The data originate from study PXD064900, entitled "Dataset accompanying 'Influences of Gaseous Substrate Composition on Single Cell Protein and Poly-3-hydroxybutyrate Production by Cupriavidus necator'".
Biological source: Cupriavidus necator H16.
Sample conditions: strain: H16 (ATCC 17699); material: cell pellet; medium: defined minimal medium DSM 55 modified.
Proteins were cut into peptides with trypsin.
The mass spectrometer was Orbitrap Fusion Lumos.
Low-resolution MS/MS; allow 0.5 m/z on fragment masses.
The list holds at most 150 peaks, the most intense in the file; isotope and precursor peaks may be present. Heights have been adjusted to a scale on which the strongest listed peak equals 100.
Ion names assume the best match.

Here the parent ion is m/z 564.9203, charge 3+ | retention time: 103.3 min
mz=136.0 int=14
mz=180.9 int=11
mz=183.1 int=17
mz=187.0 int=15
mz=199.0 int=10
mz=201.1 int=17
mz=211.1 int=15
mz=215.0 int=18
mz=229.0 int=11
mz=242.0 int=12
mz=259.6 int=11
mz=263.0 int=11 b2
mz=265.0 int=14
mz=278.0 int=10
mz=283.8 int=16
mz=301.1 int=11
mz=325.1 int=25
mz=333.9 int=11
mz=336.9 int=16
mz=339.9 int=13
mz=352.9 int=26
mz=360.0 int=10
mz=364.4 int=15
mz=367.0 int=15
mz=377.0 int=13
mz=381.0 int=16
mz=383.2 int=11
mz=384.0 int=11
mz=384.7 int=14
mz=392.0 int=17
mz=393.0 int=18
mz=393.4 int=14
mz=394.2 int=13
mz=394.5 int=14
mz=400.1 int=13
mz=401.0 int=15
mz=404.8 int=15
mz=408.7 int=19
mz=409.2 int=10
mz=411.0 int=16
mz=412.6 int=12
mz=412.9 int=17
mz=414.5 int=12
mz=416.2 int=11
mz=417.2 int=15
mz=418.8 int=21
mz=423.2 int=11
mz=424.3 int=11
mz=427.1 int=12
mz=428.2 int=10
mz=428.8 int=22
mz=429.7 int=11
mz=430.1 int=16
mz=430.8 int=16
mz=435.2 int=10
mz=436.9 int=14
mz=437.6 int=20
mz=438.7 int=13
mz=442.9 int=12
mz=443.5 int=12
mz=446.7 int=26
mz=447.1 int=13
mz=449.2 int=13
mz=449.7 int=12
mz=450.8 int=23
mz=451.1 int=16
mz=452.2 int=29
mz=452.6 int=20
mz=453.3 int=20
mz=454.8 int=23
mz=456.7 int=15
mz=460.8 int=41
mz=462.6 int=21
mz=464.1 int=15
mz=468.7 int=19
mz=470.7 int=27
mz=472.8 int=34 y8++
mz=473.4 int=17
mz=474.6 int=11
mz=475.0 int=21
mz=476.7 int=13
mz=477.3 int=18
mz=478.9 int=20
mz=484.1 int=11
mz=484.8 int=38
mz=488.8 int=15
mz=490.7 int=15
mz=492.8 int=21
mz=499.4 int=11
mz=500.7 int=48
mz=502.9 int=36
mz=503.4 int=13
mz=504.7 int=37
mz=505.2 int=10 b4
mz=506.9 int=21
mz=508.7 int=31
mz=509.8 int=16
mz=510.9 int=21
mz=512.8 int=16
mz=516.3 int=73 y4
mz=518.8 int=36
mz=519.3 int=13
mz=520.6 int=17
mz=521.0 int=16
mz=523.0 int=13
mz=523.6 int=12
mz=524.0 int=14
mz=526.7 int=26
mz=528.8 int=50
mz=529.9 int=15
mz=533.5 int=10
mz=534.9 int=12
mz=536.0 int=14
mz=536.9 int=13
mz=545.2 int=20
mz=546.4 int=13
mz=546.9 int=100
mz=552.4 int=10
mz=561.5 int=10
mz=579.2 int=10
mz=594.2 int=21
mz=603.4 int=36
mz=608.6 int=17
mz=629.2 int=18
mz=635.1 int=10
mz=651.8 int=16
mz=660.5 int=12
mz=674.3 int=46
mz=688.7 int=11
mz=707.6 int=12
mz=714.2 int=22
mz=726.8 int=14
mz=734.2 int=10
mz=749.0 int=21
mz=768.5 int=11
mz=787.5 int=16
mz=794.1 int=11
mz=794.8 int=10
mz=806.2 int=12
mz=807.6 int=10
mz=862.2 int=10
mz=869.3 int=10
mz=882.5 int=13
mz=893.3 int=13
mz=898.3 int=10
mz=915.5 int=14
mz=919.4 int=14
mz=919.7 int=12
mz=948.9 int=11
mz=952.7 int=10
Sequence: M[Oxidation]DEIEDLSDLPM[Oxidation]PR
Assignment confidence: 85%
Alternative assignments: none found
Modifications: oxidation on M1 and oxidation on M12; Elemental formula: C69H113N17O28S2; Calculated mass: 1691.7382 Da; Precursor mass error: +0.5 ppm; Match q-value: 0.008